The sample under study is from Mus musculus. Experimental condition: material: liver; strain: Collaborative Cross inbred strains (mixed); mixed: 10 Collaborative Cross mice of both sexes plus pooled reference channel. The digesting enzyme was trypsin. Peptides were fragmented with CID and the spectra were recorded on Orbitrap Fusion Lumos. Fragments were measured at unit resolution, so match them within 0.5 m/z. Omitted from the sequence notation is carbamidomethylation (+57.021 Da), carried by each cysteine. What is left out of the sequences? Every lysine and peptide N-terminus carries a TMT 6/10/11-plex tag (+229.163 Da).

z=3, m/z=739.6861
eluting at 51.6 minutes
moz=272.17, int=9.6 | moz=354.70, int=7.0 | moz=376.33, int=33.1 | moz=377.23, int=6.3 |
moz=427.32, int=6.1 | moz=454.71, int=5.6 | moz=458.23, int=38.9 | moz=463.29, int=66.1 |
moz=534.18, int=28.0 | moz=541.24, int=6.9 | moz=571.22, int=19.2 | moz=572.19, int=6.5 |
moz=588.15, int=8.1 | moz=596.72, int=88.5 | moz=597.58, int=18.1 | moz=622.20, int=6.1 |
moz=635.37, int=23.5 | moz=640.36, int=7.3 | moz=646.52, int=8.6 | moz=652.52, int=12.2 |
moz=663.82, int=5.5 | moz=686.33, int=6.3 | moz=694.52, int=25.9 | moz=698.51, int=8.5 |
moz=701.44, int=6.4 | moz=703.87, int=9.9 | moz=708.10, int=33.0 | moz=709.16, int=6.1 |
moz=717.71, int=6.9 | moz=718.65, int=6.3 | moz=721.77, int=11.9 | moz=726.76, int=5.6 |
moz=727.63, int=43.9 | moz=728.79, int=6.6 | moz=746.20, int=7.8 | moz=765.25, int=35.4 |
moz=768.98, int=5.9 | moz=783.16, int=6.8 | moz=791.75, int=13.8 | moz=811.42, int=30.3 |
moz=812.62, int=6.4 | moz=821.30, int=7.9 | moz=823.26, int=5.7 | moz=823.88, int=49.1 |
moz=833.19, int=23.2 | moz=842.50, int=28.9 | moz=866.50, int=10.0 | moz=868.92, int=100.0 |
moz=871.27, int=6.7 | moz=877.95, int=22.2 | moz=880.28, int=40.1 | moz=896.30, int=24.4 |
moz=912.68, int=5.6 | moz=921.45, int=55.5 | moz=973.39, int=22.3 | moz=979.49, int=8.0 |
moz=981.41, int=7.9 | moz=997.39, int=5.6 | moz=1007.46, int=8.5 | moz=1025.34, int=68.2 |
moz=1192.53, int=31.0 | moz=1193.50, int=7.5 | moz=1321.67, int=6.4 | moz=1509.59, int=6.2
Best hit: N[+0.9840]GEYAMEPNCLHIWPR (prob. 90%)
PTMs: deamidation on N1
Molecular formula: C95[13C]4H146N25[15N]O28S2
Calculated monoisotopic mass: 2216.0346 Da
Precursor error: +0.8 ppm
Organism: Mus musculus
Order taken from the database: N1-A5, P8-N9, P15-R16
Peak assignments:
  272.17 y2
  458.23 y3
  571.22 y4
  708.10 y5
  354.70 y5++
  821.30 y6
  981.41 y7
  1192.53 y9
  596.72 y9++
  1321.67 y10
  726.76 y11++
  765.25 b5
  896.30 b6
  1025.34 b7
  698.51 b10++
  1509.59 b11
  823.88 b12++
  880.28 b13++
  973.39 b14++
  717.71 y11-H2O++
  746.20 b11-H2O++
  871.27 b13-H2O++
  997.39 a7
  572.19 y4 iso1
  709.16 y5 iso1
  1193.50 y9 iso1